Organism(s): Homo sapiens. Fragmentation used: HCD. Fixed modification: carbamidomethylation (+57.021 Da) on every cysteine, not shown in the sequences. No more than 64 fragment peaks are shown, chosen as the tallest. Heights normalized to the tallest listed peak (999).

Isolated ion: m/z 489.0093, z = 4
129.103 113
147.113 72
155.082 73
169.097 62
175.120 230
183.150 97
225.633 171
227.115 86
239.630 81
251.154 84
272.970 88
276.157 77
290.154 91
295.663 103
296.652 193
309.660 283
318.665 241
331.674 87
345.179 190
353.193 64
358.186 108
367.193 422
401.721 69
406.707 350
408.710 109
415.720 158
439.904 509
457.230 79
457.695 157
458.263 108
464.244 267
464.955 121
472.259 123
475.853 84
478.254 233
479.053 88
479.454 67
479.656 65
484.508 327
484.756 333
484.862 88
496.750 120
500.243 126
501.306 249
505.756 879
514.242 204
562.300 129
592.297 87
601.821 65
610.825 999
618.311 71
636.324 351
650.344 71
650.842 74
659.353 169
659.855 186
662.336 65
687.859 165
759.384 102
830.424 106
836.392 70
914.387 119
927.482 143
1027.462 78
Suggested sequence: SRPHTGPPLPTPGPDRDR (firm, 99%)
Modifications: none; Precursor mass error: +5.3 ppm; Explained intensity: 65%; Measured neutral mass: 1952.008 Da; Order taken from the database: S1-H4, P12-D17
Matched peaks:
129.103 113 ?
147.113 72 ?
155.082 73 int(GP)
169.097 62 ?
175.120 230 y1
183.150 97 ?
225.633 171 ?
227.115 86 b2-NH3
239.630 81 b4++
251.154 84 ?
272.970 88 ?
276.157 77 ?
290.154 91 b5++
295.663 103 ?
296.652 193 ?
309.660 283 b6-H2O++
318.665 241 b6++
331.674 87 ?
345.179 190 ?
353.193 64 ?
358.186 108 b7-H2O++
367.193 422 b7++
401.721 69 ?
406.707 350 y7++
408.710 109 ?
415.720 158 b8++
439.904 509 y12+++
457.230 79 y8++
457.695 157 ?
458.263 108 ?
464.244 267 ?
464.955 121 ?
472.259 123 b9++
475.853 84 ?
478.254 233 b4
479.053 88 ?
479.454 67 ?
479.656 65 ?
484.508 327 parent-H2O++++
484.756 333 parent-NH3++++
484.862 88 ?
496.750 120 y9-H2O++
500.243 126 ?
501.306 249 ?
505.756 879 y9++
514.242 204 ?
562.300 129 y10++
592.297 87 ?
601.821 65 y11-H2O++
610.825 999 y11++
618.311 71 b6-H2O
636.324 351 b6
650.344 71 y12-H2O++
650.842 74 y12-NH3++
659.353 169 y12++
659.855 186 y12++ M+1
662.336 65 ?
687.859 165 y13++
759.384 102 ?
830.424 106 b8
836.392 70 ?
914.387 119 ?
927.482 143 ?
1027.462 78 ?